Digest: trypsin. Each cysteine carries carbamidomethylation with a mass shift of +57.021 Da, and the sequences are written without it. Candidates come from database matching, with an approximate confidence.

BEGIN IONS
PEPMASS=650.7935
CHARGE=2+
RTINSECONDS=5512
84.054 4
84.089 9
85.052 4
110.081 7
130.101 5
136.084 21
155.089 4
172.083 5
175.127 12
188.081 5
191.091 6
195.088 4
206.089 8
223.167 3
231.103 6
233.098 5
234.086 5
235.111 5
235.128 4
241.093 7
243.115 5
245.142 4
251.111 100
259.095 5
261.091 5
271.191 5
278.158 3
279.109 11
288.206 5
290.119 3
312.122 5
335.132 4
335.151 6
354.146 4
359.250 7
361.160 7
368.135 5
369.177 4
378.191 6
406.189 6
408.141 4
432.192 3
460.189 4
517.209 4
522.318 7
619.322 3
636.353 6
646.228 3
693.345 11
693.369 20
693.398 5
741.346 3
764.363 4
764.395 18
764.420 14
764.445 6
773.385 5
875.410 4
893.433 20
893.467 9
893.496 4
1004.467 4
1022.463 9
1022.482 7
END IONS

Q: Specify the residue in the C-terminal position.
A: Residue: arginine (R).

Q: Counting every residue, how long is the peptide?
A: The peptide has 11 residues.

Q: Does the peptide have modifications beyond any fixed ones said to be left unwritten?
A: No, none to report.

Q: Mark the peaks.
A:
m/z 288.206: y2 +IR
m/z 636.353: y5 +NYA
m/z 693.369: y6 +G
m/z 764.395: y7 +A
m/z 893.433: y8 +E
m/z 1022.482: y9 +E
m/z 408.141: b3 +DYE
m/z 619.322: y5-NH3
m/z 1004.467: y9-H2O
m/z 261.091: b2-H2O

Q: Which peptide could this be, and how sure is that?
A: DYEEAGNYAIR (high)

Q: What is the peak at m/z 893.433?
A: Peak at m/z 893.433, assigned y8: the last 8 residues (EAGNYAIR), charge 1+.